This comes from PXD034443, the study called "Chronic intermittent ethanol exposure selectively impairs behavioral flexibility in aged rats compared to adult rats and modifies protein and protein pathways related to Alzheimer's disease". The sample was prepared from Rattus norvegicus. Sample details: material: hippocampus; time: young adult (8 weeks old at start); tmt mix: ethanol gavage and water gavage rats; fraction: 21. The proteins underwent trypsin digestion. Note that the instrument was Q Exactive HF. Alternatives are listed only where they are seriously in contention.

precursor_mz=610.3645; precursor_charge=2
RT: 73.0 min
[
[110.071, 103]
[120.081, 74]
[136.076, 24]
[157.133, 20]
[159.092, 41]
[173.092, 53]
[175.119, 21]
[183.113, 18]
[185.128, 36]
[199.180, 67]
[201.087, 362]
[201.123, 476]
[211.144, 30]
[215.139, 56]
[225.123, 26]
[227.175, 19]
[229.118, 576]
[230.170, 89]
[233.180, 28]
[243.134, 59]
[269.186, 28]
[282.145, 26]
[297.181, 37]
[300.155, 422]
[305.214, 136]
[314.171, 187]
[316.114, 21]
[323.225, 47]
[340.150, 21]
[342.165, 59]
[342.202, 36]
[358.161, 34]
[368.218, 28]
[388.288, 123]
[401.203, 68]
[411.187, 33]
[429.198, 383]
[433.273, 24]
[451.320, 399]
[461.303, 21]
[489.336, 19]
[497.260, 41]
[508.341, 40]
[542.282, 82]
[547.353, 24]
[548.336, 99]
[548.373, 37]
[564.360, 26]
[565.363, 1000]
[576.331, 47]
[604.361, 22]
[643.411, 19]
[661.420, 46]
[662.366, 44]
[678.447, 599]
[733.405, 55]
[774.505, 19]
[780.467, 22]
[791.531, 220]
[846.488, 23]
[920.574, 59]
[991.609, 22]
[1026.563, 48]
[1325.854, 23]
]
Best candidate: DLAELINK[TMTpro]
ID confidence: confident
Competing matches: n/a
Formula: C48[13C]7H95N11[15N]2O17 | Calculated mass: 1218.7144 Da | Mass error: +0.0 ppm | Matched intensity: 80% | Protein's organism: Rattus norvegicus | Order not shown by the fragments: D1-L2
Fragment assignments: 451.32 y1 +K[TMTpro]; 565.36 y2 +N; 678.45 y3 +I; 791.53 y4 +L; 920.57 y5 +E; 991.61 y6 +A; 229.12 b2 +DL; 300.16 b3 +A; 429.20 b4 +E; 542.28 b5 +L; 547.35 y2-H2O; 548.34 y2-NH3; 661.42 y3-NH3; 774.51 y4-NH3; 282.15 b3-H2O; 411.19 b4-H2O; 201.12 a2; 401.20 a4; 157.13 int. LA-CO; 173.09 int. AE-CO; 185.13 int. LA; 199.18 int. LI-CO; 201.09 int. AE; 215.14 int. EL-CO; 225.12 int. EL-H2O; 227.18 int. LI; 243.13 int. EL; 314.17 int. LAE; 305.21 tag ion